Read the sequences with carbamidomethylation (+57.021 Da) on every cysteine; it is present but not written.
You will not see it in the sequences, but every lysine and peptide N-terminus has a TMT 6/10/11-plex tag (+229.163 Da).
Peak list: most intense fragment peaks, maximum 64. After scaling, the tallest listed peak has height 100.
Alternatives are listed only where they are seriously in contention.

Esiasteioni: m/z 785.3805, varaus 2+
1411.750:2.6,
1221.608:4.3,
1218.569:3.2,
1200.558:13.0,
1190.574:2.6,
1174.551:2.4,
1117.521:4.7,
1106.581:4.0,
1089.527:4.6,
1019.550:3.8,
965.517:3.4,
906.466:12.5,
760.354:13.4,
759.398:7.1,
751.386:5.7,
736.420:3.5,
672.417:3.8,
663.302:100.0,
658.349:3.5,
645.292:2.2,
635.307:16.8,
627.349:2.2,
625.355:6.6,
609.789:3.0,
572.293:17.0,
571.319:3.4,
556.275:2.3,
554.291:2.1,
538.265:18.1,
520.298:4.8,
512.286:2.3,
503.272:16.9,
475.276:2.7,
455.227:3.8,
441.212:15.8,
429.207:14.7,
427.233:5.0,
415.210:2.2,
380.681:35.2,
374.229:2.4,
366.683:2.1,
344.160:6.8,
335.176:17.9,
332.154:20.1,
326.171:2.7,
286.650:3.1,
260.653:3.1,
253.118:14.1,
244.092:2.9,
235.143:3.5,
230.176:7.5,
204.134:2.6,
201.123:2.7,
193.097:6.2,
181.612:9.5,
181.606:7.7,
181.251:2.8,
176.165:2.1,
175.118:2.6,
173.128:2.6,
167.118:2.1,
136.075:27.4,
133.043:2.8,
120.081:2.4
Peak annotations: y2 at 253.118 | b2 at 374.229 | b3 at 503.272 | b4 at 663.302 | b5 at 760.354 | b8 at 1117.521 | b9 at 1218.569 | b4-H2O at 645.292 | b9-H2O at 1200.558 | a3 at 475.276 | a4 at 635.307 | a8 at 1089.527 | a9 at 1190.574 | imm C(cam) at 133.043 | imm Y at 136.075
Matches:
1. SGECPPPYTVYA - 99%
Modifications: only the fixed ones; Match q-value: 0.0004; Protein: Glucose-1-phosphatase (agp, P19926); Position in protein: 98-109; Organism: Escherichia coli; Order taken from the database: S1-G2, P6-Y8, Y11-A12

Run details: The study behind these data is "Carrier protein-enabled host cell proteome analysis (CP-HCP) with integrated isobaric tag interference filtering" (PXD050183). Species sampled: Escherichia coli. Sample details: strain: DH5-alpha; material: cell lysate digest; medium: LB broth. Digestion enzyme: trypsin. How were the spectra acquired? On Orbitrap Fusion, using HCD.